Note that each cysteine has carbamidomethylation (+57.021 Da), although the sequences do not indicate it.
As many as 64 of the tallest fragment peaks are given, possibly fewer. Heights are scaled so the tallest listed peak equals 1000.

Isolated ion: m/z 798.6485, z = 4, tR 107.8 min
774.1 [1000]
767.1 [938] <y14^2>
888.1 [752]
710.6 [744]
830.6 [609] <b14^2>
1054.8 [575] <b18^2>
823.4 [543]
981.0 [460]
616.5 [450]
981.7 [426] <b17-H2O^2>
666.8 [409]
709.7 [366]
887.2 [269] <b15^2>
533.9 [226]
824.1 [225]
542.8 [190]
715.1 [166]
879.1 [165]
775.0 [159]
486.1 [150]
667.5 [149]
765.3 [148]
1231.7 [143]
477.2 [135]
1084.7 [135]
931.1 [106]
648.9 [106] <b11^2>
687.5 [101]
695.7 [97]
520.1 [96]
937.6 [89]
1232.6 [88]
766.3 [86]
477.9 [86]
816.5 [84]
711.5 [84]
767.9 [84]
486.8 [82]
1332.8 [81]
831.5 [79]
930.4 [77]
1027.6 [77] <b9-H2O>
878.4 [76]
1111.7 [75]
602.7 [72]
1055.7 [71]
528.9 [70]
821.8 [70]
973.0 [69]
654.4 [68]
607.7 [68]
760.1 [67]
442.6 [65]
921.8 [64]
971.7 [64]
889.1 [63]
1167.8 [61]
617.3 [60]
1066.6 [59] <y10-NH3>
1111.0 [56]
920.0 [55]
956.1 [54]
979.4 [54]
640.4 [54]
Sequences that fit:
- GYK[Label:13C(6)15N(2)]TLACENNHTFDIAK[Label:13C(6)15N(2)]EGYSNLISGHK[Label:13C(6)15N(2)]	55%
- something else	45%
Precursor neutral mass: 3190.565 Da

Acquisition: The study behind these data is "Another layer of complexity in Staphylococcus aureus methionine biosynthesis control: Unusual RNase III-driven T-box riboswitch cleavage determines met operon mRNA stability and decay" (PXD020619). Source species: Staphylococcus aureus subsp. aureus str. Newman. The digest was prepared with trypsin. These are CID spectra. Fragments were measured at unit resolution, so match them within 0.5 m/z.